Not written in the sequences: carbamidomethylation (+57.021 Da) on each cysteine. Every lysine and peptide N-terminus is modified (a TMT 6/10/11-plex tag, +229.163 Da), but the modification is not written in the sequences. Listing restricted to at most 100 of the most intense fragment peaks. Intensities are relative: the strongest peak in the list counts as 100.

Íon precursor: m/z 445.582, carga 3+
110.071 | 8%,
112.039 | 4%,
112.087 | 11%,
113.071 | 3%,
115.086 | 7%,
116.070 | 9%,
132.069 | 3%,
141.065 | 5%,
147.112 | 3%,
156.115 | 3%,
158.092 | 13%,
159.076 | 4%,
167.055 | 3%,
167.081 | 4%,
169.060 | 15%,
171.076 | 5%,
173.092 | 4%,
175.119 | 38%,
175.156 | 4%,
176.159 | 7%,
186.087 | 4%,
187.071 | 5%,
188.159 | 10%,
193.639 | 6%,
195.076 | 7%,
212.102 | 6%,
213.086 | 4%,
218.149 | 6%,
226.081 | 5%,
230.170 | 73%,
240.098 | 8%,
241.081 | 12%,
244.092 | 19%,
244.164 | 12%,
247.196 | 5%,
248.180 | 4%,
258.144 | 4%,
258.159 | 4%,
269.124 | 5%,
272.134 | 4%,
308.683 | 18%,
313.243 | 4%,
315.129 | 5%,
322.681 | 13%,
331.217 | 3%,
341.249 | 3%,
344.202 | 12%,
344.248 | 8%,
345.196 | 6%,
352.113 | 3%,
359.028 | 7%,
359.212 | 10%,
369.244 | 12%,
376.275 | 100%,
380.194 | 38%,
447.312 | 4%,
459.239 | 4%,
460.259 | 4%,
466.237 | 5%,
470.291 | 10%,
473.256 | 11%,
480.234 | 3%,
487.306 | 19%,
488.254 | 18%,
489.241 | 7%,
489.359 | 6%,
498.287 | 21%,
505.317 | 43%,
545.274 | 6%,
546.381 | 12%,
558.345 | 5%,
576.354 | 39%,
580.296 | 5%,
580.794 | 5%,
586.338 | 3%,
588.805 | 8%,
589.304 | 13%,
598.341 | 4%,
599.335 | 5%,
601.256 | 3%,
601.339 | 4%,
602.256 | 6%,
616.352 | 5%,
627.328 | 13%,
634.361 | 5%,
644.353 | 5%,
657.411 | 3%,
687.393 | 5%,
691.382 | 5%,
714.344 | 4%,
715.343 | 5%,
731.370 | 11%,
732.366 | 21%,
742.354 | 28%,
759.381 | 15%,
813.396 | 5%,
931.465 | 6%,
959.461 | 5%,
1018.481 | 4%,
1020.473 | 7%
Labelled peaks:
112.087,Imm-R-NH3
193.639,b1^2+
230.170,intact tag
258.159,b2^2+
322.681,b3^2+
376.275,y1
380.194,b4^2+
480.234,b6^2+
487.306,y2-H2O
498.287,b2-NH3
505.317,y2
558.345,y3-H2O
576.354,y3
627.328,b3-NH3
644.353,b3
691.382,y4
742.354,b4-NH3
759.381,b4
813.396,b5-NH3
931.465,a6
959.461,b6
Leading candidate: REEDAEK, 0.99
Mods: only the fixed ones
Chemical formula: C50[13C]8H97N13[15N]2O20
Share of listed intensity explained: 45%
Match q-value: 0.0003
Residues whose order the peaks leave open: none

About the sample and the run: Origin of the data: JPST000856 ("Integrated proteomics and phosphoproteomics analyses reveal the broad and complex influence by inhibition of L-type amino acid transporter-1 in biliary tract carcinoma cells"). Taxonomy: Homo sapiens. Experimental condition: strain: KKU-213; material: biliary tract cancer cells; extract: whole proteome. Protease used: trypsin. The mass spectrometer used for acquisition was Q Exactive.